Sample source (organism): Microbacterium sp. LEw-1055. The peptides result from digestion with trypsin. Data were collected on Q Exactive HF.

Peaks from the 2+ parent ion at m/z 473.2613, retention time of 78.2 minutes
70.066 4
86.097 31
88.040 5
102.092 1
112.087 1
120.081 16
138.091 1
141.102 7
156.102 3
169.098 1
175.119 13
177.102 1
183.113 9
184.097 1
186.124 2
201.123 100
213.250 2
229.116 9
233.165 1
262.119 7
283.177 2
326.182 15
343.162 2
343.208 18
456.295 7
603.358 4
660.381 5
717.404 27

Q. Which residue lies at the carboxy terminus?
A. R (arginine).

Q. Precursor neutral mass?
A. 944.508 Da, from (m/z − 1.00728) × 2.

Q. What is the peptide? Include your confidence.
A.
  DLGGFLPAR (99%)

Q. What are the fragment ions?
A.
mz,ion
175.119,y1
343.208,y3
456.295,y4
603.358,y5
660.381,y6
717.404,y7
229.116,b2
343.162,b4
326.182,y3-NH3
88.040,a1
201.123,a2
141.102,internal PA-CO
169.098,internal PA
262.119,internal GGF
70.066,imm P
86.097,imm L/I
112.087,imm R-NH3
120.081,imm F

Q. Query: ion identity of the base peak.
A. The ion a2 accounts for m/z 201.123: the first 2 residues (DL), charge 1+, minus CO.